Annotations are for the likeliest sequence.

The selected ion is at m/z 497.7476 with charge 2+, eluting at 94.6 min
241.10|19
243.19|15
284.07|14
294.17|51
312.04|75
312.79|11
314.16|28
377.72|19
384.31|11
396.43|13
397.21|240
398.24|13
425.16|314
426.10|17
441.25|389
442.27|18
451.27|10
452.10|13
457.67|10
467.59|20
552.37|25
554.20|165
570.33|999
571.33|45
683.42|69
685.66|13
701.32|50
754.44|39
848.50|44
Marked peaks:
441.25 y3 +FFK
570.33 y4 +E
683.42 y5 +L
754.44 y6 +A
312.04 b3 +[Gln->pyro-Glu]-QEA
425.16 b4 +L
554.20 b5 +E
701.32 b6 +F
848.50 b7 +F
552.37 y4-H2O
397.21 a4
426.10 b4 13C
442.27 y3 13C
571.33 y4 13C
Peptide call: [Gln->pyro-Glu]-QEALEFFK (99%)
Molecular formula: C48H67N9O14 | Error: -0.1 ppm | Matched intensity: 91% | Bond coverage: 6 of 7 | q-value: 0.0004 | Organism: Mesomycoplasma hyopneumoniae | Measured neutral mass: 993.481 Da

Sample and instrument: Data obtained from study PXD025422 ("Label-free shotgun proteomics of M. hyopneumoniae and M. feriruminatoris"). The study covers Mesomycoplasma hyopneumoniae 232 and Mycoplasma feriruminatoris. Sample details: strain: 232; material: cells; medium: Hayflick medium without glucose with 0.5% sodium pyruvate; time: 48 h growth. Digest: trypsin. Run on LTQ Orbitrap Velos, fragmented with CID. Fragment m/z values are accurate only to about 0.5.